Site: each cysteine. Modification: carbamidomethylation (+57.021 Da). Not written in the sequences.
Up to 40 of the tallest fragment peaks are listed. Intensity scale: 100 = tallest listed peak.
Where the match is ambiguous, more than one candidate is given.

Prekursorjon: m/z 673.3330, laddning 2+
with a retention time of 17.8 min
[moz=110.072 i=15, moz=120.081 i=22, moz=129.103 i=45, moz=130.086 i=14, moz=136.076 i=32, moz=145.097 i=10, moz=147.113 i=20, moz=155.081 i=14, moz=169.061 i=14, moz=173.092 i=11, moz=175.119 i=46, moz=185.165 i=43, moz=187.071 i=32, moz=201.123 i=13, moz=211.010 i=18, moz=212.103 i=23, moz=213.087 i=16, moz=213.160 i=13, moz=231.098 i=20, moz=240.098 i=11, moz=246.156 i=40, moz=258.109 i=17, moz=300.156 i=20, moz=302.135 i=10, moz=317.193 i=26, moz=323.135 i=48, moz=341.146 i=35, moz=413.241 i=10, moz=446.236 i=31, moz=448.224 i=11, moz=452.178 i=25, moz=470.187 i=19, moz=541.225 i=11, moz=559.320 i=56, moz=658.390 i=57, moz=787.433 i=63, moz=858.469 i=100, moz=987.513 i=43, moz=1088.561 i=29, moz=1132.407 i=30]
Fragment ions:
175.12  y(1) +R
246.16  y(2) +A
317.19  y(3) +A
446.24  y(4) +E
559.32  y(5) +I
658.39  y(6) +V
787.43  y(7) +E
858.47  y(8) +A
987.51  y(9) +E
1088.56  y(10) +T
187.07  b(2) +EG
258.11  b(3) +A
169.06  b(2)-H2O
240.10  b(3)-H2O
341.15  b(4)-H2O
470.19  b(5)-H2O
541.23  b(6)-H2O
145.10  AT-CO internal
155.08  AT-H2O internal
173.09  AT internal
185.17  VI-CO internal
213.09  TE-H2O internal
213.16  VI internal
231.10  TE internal
300.16  AEV internal
302.14  ATE internal
413.24  AEVI internal
Peptide: EGATEAEVIEAAR - high
Chemical formula: C55H92N16O23
Error: -0.5 ppm
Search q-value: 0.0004

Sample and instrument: The proteins were cleaved with trypsin. Run on Q Exactive.